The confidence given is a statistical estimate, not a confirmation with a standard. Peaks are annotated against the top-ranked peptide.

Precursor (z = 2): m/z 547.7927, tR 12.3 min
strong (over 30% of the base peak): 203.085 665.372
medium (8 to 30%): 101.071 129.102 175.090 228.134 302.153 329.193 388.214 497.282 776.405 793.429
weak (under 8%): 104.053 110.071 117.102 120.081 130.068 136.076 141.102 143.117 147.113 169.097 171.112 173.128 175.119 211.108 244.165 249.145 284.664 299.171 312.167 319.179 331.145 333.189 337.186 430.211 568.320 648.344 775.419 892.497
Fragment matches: 175.12 = y1+ | 329.19 = y3+ | 497.28 = y5+ | 249.15 = y5++ | 568.32 = y6+ | 284.66 = y6++ | 665.37 = y7+ | 333.19 = y7++ | 793.43 = y8+ | 892.50 = y9+ | 203.09 = b2+ | 302.15 = b3+ | 430.21 = b4+ | 312.17 = y3-NH3+ | 648.34 = y7-NH3+ | 776.41 = y8-NH3+ | 175.09 = a2+ | 141.10 = internal-PA-CO | 143.12 = internal-AV-CO | 169.10 = internal-PA | 171.11 = internal-AV | 228.13 = internal-VQ | 299.17 = internal-AVQ | 337.19 = internal-PAPA | 101.07 = immonium Q | 104.05 = immonium M
Peptide call: MAVQPAPAPGR [0.99]
PTMs: none
Formula: C47H79N15O13S
Calculated mass: 1093.5702 Da
Precursor mass error: +0.5 ppm
Matched intensity: 84%
Cleavages seen: 7 of 10

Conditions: Protease used: trypsin. MS instrument: Orbitrap Exploris 480.